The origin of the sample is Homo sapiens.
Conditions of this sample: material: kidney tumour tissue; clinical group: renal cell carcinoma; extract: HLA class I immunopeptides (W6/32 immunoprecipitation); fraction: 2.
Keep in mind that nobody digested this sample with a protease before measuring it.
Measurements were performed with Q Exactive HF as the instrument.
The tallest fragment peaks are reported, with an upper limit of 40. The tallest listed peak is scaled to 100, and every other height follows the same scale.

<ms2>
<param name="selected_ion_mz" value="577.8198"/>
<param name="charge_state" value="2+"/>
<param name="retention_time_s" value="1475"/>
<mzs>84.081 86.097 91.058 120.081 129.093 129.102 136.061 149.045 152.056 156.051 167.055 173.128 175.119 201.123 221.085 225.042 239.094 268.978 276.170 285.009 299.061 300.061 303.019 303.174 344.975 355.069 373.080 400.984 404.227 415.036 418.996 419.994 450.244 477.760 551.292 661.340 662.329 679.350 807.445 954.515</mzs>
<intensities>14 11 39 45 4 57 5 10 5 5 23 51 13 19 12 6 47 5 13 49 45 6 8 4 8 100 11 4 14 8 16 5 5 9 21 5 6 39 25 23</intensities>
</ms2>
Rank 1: SLFKQTFQR
Estimated confidence: 99%
Formula: C53H83N15O14; Intensity explained: 38%; Bond coverage: 7 of 8; Observed mass: 1153.625 Da; Stretches of unproven order: S1-L2
Labelled peaks:
84.081,K-NH3 immonium
86.097,L/I immonium
120.081,F immonium
173.128,a2+
175.119,y1+
201.123,b2+
303.174,y2+
404.227,y6++
450.244,y3+
477.760,y7++
551.292,y4+
661.340,y5-H2O+
662.329,y5-NH3+
679.350,y5+
807.445,y6+
954.515,y7+